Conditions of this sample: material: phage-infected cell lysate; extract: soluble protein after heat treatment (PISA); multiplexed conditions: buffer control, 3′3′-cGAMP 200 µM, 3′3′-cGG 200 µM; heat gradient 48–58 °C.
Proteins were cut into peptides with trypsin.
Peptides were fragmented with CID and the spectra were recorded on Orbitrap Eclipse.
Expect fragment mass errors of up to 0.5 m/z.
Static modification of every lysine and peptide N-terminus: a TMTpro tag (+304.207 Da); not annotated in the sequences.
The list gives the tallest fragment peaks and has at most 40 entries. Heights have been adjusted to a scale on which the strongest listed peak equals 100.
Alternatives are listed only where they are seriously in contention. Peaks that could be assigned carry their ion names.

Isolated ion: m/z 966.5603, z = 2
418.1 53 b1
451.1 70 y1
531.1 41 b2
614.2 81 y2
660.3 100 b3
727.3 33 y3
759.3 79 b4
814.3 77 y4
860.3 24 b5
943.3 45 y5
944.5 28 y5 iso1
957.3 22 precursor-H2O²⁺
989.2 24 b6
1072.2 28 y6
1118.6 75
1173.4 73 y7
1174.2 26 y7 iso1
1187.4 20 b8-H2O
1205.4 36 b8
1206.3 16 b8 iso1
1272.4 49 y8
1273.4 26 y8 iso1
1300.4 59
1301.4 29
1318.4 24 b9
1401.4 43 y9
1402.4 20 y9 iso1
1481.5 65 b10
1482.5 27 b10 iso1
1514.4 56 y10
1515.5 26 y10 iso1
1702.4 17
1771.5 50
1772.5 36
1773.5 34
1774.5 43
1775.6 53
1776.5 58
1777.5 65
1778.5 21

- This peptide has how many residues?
  Length: 11 residues.

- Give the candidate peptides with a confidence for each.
  LLEVTEESLYK - 0.99

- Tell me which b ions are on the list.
  b1, b2, b3, b4, b5, b6, b8, b9 and b10.

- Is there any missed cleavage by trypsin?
  No missed cleavages.